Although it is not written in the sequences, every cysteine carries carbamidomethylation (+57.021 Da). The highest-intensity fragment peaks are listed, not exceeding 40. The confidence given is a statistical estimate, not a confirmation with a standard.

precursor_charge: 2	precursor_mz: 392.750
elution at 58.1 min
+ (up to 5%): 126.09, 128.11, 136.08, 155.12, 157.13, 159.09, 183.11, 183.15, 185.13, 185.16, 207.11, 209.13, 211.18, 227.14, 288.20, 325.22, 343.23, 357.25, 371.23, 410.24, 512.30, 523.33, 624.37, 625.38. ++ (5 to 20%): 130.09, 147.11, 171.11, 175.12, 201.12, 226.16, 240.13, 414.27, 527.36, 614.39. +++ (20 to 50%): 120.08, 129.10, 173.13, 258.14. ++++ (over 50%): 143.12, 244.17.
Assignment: GLSLGLPK - almost certain, 99%
Calculated monoisotopic mass: 783.4854 Da | Cleavages seen: 6 of 7 | Organism: Treponema denticola | Order not fixed by the main ion series: G1-L2
Identified fragments: 147.11 y1 +K | 244.17 y2 +P | 357.25 y3 +L | 414.27 y4 +G | 527.36 y5 +L | 614.39 y6 +S | 171.11 b2 +GL | 258.14 b3 +S | 371.23 b4 +L | 129.10 y1-H2O | 130.09 y1-NH3 | 226.16 y2-H2O | 227.14 y2-NH3 | 240.13 b3-H2O | 410.24 b5-H2O | 523.33 b6-H2O | 143.12 a2 | 343.23 a4 | 173.13 int. LS-CO | 183.11 int. LS-H2O | 201.12 int. LS

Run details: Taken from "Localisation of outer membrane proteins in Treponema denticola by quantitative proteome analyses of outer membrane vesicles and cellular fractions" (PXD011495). Sample from Treponema denticola ATCC 35405. Sample conditions: strain: ATCC 35405. Proteins were proteolysed with trypsin. Instrument of acquisition: Q Exactive.